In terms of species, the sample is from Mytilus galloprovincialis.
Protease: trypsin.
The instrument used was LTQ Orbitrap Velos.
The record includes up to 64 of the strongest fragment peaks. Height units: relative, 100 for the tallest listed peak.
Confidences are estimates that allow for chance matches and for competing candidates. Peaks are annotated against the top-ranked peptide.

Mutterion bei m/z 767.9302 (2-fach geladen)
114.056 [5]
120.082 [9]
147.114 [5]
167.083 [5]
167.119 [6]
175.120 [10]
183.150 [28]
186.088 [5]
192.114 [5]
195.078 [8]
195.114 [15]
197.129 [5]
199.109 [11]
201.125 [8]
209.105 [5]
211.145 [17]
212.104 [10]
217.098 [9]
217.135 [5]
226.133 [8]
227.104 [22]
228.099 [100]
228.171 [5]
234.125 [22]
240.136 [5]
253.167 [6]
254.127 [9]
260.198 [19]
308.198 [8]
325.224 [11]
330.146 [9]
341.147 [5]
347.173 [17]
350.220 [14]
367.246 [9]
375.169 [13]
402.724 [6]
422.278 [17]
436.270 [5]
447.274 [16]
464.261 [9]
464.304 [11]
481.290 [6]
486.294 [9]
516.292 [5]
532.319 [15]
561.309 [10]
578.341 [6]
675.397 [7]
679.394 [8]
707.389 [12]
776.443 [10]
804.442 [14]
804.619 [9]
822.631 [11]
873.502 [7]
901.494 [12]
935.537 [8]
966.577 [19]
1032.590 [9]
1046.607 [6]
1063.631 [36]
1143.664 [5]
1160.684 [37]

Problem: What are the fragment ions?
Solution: b1 at 114.056, F immonium at 120.082, y1 at 147.114, b2 at 228.099, y2 at 260.198, int PPI at 308.198, int NPE at 341.147, a3 at 347.173, int PIR at 367.246, b3 at 375.169, int PIRN at 481.290, y4 at 486.294, y9^2+ at 532.319, int PPIRN at 578.341, int PPPIRN at 675.397, int PIRNPE at 707.389, y8 at 966.577, y9-NH3 at 1046.607, y9 at 1063.631, y10-NH3 at 1143.664, y10 at 1160.684

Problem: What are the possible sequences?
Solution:
#1 (ac)-ANFPPPIRNPEIK (prob. 99%)

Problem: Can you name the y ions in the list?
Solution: y1, y2, y4, y8, y9 and y10.

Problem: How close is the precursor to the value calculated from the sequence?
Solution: Calc. m/z 767.9225, error +10.1 ppm.

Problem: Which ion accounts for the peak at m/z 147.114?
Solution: Assignment for m/z 147.114: y1, i.e. the last residue (K), charge 1+.

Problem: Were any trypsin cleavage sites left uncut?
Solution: Missed cleavages: 1; C-terminal to R8.